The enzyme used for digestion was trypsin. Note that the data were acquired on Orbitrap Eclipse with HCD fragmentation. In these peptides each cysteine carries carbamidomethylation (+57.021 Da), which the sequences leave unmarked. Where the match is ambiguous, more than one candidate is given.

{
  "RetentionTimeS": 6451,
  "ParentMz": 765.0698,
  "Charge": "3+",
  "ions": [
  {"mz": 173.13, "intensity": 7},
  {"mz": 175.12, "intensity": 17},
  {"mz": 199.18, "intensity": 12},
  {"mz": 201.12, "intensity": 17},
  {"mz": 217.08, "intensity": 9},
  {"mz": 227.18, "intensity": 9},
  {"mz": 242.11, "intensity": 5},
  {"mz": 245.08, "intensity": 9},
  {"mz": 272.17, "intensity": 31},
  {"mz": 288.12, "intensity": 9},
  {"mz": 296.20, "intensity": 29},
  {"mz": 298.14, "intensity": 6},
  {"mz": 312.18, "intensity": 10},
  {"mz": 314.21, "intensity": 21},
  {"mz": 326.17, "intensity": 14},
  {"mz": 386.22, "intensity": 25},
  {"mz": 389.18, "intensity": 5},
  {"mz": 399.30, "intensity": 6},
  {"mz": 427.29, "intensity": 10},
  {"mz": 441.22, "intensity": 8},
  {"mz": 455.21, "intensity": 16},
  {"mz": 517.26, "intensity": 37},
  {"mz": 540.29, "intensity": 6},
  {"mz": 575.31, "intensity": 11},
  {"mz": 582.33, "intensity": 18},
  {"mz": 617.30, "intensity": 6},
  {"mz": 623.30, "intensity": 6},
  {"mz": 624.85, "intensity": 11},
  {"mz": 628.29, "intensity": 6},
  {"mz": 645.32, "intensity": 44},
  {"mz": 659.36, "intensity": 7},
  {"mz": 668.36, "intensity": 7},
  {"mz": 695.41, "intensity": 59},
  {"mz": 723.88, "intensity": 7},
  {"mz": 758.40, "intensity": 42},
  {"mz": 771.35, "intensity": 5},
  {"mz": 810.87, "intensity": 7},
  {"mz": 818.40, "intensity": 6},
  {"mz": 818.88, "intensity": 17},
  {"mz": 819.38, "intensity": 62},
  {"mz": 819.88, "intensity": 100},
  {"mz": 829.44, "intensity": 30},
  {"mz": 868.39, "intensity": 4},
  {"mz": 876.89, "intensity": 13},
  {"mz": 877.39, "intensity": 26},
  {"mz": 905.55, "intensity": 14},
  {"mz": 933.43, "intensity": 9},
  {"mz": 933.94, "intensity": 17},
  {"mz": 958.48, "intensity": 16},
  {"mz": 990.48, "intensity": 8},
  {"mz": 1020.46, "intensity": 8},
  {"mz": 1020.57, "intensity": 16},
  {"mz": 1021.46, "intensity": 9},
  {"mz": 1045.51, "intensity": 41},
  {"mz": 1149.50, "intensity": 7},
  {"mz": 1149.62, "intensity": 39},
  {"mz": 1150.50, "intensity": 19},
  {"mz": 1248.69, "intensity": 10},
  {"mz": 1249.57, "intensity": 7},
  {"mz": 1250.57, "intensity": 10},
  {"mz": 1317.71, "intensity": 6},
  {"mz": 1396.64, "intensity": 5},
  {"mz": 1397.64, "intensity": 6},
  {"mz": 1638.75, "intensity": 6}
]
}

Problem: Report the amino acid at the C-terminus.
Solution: Arginine, i.e. R.

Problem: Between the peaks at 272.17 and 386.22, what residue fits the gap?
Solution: The gap equals 114.05 and corresponds to asparagine (N), which has a residue mass of 114.04.

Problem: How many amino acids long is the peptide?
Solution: 21 residues long.

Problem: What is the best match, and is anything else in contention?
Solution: IPGSINIPLDEVSEALQMNPR
Match probability: 99%
Next best: none close

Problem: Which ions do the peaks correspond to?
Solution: 175.12 (y(1)) | 217.08 (internal SE) | 242.11 (internal PGS) | 245.08 (internal DE) | 272.17 (y(2)) | 288.12 (internal SEA) | 326.17 (internal PLD) | 386.22 (y(3)) | 455.21 (internal PLDE) | 517.26 (y(4)) | 582.33 (b(6)) | 628.29 (y(5)-NH3) | 645.32 (y(5)) | 695.41 (b(7)) | 758.40 (y(6)) | 829.44 (y(7)) | 905.55 (b(9)) | 958.48 (y(8)) | 1020.57 (b(10)) | 1045.51 (y(9)) | 1149.62 (b(11)) | 1248.69 (b(12)) | 1317.71 (b(13)-H2O)
Likely also present: ISLLLDPGSFVESDMFVEHR, 3+, precursor 764.39. Ions: 201.12 (b(2)) | 312.18 (y(2)) | 314.21 (b(3)) | 427.29 (b(4)) | 441.22 (y(3)) | 540.29 (y(4)) | 818.40 (y(6)) | 933.43 (y(7)) | 1020.46 (y(8)) | 1149.50 (y(9))